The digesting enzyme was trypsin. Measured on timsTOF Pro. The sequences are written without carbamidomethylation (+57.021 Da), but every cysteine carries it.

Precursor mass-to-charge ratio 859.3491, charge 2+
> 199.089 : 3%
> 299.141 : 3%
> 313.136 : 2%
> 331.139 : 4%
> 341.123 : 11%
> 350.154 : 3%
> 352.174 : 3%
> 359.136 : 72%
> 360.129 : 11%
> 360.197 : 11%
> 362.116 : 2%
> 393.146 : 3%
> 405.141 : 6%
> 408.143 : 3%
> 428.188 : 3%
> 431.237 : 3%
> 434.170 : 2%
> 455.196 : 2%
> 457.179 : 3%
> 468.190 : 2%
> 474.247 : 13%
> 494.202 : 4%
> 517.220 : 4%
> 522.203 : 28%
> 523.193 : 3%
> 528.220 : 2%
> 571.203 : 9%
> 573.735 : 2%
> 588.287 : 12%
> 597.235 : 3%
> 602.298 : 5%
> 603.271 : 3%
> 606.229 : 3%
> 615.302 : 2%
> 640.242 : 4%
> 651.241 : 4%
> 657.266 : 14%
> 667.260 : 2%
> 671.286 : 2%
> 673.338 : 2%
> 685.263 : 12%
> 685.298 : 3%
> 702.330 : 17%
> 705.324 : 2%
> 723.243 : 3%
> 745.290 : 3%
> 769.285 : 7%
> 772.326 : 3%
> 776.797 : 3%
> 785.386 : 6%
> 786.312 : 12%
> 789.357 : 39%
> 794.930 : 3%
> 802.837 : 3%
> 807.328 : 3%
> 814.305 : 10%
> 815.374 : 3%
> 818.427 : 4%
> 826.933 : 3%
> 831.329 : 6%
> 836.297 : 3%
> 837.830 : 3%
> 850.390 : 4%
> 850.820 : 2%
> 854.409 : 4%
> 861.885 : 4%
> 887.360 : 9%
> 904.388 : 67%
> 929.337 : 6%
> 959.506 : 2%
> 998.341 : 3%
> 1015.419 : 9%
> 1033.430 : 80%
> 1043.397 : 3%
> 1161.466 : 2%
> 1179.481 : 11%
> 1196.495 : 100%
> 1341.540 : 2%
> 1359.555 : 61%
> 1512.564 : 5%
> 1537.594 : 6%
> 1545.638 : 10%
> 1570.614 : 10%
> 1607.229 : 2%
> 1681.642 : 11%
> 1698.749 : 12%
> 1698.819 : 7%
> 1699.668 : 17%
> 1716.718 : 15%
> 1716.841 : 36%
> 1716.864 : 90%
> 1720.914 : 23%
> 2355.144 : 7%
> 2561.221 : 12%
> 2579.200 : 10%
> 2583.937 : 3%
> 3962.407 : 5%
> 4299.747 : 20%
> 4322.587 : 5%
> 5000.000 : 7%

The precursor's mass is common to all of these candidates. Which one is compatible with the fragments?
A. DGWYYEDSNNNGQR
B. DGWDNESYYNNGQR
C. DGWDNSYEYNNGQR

A
Matched b and y ions: 16 for A, 6 for B and 6 for C.

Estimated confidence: 0.99
Explained peaks:
* 360.20 = y3
* 474.25 = y4
* 588.29 = y5
* 702.33 = y6
* 789.36 = y7
* 904.39 = y8
* 1033.43 = y9
* 517.22 = y9²⁺
* 1196.50 = y10
* 1359.56 = y11
* 1545.64 = y12
* 359.14 = b3
* 522.20 = b4
* 685.26 = b5
* 814.31 = b6
* 929.34 = b7
* 685.30 = y6-NH3
* 887.36 = y8-NH3
* 1015.42 = y9-H2O
* 1341.54 = y11-H2O
* 341.12 = b3-H2O
* 331.14 = a3
* 494.20 = a4
* 657.27 = a5
* 786.31 = a6
* 408.14 = int YED
* 571.20 = int YYED